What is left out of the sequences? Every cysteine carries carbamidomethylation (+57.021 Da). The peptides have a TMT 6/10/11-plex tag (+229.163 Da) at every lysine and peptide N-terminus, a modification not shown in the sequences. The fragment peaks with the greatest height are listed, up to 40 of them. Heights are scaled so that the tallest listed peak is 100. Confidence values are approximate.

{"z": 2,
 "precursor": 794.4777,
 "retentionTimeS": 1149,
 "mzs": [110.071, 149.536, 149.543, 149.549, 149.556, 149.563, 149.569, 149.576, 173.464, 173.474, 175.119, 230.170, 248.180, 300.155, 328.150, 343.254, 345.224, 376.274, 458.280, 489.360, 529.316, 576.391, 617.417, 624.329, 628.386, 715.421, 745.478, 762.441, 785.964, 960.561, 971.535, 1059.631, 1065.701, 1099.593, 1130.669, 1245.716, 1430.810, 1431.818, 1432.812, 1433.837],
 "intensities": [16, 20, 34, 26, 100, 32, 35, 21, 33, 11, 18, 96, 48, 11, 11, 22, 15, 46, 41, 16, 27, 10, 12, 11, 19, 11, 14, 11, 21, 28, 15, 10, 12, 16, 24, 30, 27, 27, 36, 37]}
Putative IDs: {"LDAVSQQQLK": "99%"}
Modifications: only the fixed ones
Molecular formula: C64[13C]8H124N16[15N]2O21
Calculated mass: 1586.9398 Da
Precursor mass error: +0.7 ppm
Matched intensity: 40%
Source protein: Nucleoporin NUP170 (NUP170, G0S7B6)
Position in protein: 789-798
Species: Chaetomium thermophilum
Measured neutral mass: 1586.941 Da
Order not fixed by the main ion series: none
Annotation: 376.274 (y(1)) | 489.360 (y(2)) | 617.417 (y(3)) | 745.478 (y(4)) | 960.561 (y(6)) | 1059.631 (y(7)) | 1130.669 (y(8)) | 343.254 (b(1)) | 458.280 (b(2)) | 529.316 (b(3)) | 628.386 (b(4)) | 715.421 (b(5)) | 971.535 (b(7)) | 1099.593 (b(8)) | 785.964 (precursor-NH3^2) | 230.170 (tag ion)

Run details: Origin (species): Thermochaetoides thermophila. Conditions of this sample: strain: CGMCC 3.17990; material: mycelium; medium: CCM medium; time: 3 days growth; temperature: 30, 50 and 55 °C mixed in one TMT set; fraction: 9. Digestion was done with trypsin. Tandem mass spectra were obtained on Q Exactive Plus by means of HCD fragmentation.